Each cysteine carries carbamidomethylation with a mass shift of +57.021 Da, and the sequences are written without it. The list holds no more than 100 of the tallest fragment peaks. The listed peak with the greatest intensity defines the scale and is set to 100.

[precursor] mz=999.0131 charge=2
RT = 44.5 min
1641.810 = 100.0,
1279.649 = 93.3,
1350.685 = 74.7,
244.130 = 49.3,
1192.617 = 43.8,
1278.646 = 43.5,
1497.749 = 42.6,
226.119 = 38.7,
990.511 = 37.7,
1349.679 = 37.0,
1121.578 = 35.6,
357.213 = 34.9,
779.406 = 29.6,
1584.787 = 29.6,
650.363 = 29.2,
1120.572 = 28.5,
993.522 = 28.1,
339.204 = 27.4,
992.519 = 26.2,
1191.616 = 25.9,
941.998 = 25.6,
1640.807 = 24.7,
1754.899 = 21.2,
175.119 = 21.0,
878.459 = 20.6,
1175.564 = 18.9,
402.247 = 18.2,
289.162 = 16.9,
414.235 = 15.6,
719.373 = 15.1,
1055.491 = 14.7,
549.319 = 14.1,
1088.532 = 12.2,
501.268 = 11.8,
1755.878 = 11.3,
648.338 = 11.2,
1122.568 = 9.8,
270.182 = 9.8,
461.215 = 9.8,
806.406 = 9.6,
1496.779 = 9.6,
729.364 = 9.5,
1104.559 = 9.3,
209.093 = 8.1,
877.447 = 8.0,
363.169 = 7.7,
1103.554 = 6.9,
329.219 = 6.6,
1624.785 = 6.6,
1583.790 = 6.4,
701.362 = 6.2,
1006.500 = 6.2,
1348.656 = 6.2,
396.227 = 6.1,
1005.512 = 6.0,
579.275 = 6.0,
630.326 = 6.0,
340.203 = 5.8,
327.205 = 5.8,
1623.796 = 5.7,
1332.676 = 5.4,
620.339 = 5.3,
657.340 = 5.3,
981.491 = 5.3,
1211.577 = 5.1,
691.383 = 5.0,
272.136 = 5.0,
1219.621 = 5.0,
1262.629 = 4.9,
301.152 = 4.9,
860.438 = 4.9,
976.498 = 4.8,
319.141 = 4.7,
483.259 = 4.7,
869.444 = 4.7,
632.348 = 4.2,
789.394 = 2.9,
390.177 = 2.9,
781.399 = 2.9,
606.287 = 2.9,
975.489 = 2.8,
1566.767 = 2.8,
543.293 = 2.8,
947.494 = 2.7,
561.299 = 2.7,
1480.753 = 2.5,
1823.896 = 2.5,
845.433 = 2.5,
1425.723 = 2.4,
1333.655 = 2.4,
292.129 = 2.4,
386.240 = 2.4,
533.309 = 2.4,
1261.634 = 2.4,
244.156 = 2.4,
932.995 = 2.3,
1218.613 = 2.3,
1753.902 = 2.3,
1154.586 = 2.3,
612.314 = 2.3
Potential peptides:
1. DKIGSFASAQNVETFLNR	almost certain, 99%
Modified residues: none
Precursor error: +5.1 ppm
Share of listed intensity explained: 48%
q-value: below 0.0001
Stretches of unproven order: D1-K2, N11-V12
Annotation: 175.119 y_1 | 289.162 y_2 | 402.247 y_3 | 549.319 y_4 | 650.363 y_5 | 779.406 y_6 | 992.519 y_8 | 1120.572 y_9 | 1191.616 y_10 | 1278.646 y_11 | 1349.679 y_12 | 1583.790 y_14 | 1640.807 y_15 | 1753.902 y_16 | 244.130 b_2 | 357.213 b_3 | 414.235 b_4 | 501.268 b_5 | 648.338 b_6 | 719.373 b_7 | 806.406 b_8 | 877.447 b_9 | 1218.613 b_12 | 272.136 y_2-17 | 632.348 y_5-18 | 975.489 y_8-17 | 1103.554 y_9-17 | 1566.767 y_14-17 | 226.119 b_2-18 | 339.204 b_3-18 | 396.227 b_4-18 | 483.259 b_5-18 | 630.326 b_6-18 | 701.362 b_7-18 | 329.219 a_3 | 386.240 a_4 | 620.339 a_6 | 691.383 a_7 | 292.129 internal-GSF | 363.169 internal-GSFA | 993.522 y_8 M+1 | 1104.559 y_9-17 M+1 | 1121.578 y_9 M+1

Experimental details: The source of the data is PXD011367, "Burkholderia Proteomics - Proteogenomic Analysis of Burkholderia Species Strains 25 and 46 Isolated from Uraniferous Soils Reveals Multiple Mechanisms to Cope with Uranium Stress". Material from Burkholderia sp. H5.7(2011) was analysed. enzyme=trypsin. The experiment used Q Exactive as its mass spectrometer.